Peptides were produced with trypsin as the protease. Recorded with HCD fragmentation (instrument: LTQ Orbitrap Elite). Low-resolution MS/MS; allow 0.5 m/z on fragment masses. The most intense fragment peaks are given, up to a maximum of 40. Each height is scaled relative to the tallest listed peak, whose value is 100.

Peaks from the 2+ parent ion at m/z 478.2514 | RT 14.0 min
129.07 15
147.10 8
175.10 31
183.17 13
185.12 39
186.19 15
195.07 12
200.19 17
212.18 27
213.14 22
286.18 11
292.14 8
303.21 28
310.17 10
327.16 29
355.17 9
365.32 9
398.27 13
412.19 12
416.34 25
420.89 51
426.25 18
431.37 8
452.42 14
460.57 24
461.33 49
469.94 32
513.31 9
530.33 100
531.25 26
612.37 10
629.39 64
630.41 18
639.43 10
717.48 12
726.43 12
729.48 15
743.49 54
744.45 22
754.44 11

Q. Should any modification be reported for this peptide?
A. No.

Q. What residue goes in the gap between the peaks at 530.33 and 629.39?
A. The difference is 99.06, which corresponds to valine (V), residue mass 99.07.

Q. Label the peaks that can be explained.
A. 175.10 [y1], 303.21 [y2], 416.34 [y3], 530.33 [y4], 629.39 [y5], 743.49 [y6], 420.89 [y7++], 213.14 [b2], 327.16 [b3], 426.25 [b4], 286.18 [y2-NH3], 513.31 [y4-NH3], 612.37 [y5-NH3], 726.43 [y6-NH3], 195.07 [b2-H2O], 310.17 [b3-NH3], 185.12 [a2], 398.27 [y3-H2O or a4], 531.25 [y4 isotope], 630.41 [y5 isotope], 744.45 [y6 isotope]

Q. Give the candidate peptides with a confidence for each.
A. DPNVNIQR 99%

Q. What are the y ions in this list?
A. y1, y2, y3, y4, y5, y6 and y7.

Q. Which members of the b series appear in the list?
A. b2, b3 and b4.

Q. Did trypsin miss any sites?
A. Missed cleavages: none.

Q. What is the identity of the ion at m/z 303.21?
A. The ion y2 gives the peak at m/z 303.21; it corresponds to the last 2 residues (QR), charge 1+.